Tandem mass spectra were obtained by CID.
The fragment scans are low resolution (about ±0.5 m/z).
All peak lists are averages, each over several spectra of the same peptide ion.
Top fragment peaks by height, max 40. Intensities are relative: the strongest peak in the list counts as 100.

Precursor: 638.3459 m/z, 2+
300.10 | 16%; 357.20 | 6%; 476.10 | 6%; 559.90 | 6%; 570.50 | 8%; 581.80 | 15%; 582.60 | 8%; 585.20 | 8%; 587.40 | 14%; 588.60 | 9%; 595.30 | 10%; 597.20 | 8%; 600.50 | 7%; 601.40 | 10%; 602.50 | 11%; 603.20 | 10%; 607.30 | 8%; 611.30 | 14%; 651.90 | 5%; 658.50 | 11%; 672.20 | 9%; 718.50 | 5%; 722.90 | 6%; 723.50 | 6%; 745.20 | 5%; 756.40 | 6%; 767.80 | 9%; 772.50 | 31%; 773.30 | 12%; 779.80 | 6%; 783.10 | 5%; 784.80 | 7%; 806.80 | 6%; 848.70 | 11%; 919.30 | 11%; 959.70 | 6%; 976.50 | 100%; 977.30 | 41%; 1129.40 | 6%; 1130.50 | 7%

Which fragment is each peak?
y5+ = 587.40; y6+ = 658.50; y7+ = 772.50; y8+ = 919.30; y9+ = 976.50; y10++ = 581.80; b2+ = 300.10; b3+ = 357.20; b10+ = 1129.40; b5-H2O+ = 600.50; b5-NH3+ = 601.40; b6-NH3+ = 672.20

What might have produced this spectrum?
#1 LWGFNAQQALK - almost certain, 99%

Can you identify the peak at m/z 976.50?
For m/z 976.50, the assignment is y9+: the last 9 residues (GFNAQQALK), charge 1+.

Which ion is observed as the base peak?
m/z 976.50 is labelled y9+, which refers to the last 9 residues (GFNAQQALK), charge 1+.

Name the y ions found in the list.
y5, y6, y7, y8, y9 and y10.